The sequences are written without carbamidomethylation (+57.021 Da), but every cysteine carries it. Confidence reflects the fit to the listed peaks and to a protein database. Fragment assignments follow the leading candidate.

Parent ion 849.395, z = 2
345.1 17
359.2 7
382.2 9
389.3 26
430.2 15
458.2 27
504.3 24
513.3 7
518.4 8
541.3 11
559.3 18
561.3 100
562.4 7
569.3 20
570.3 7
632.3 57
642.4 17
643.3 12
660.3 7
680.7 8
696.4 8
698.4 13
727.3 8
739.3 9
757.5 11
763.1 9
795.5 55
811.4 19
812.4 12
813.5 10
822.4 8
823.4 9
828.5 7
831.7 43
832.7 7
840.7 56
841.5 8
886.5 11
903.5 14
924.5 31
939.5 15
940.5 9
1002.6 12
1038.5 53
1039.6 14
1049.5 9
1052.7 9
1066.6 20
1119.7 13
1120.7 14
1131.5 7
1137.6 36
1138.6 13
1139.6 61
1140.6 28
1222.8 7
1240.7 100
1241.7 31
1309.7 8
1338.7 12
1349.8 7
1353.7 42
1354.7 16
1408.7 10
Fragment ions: 389.3 [y3], 504.3 [y4], 561.3 [y5], 632.3 [y6], 795.5 [y7], 924.5 [y8], 1038.5 [y9], 1139.6 [y10], 1240.7 [y11], 1353.7 [y12], 345.1 [b4], 458.2 [b5], 559.3 [b6], 660.3 [b7], 903.5 [b9], 1066.6 [b10], 1137.6 [b11], 1309.7 [b13], 1408.7 [b14], 541.3 [b6-H2O], 642.4 [b7-H2O], 757.5 [b8-NH3], 886.5 [b9-NH3], 1049.5 [b10-NH3], 1120.7 [b11-NH3], 840.7 [precursor-H2O^2], 562.4 [y5 13C], 1039.6 [y9 13C], 1138.6 [b11 13C], 1140.6 [y10 13C], 1241.7 [y11 13C], 1354.7 [y12 13C]
Peptide matches:
1) GGMVLTTNEYAGDVDR	99%
Explained intensity: 73%
Cleavages seen: 11 of 15
Protein match: Serine hydroxymethyltransferase (glyA, U1FBK2)
Taxon: Cutibacterium granulosum
Measured neutral mass: 1696.775 Da
Residues whose order the peaks leave open: G1-V4, D15-R16

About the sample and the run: Biological source: Cutibacterium granulosum DSM 20700. For digestion, trypsin was used. The mass spectrometer used was Orbitrap Fusion Lumos, with CID as the fragmentation method. Fragment tolerance: 0.5 m/z.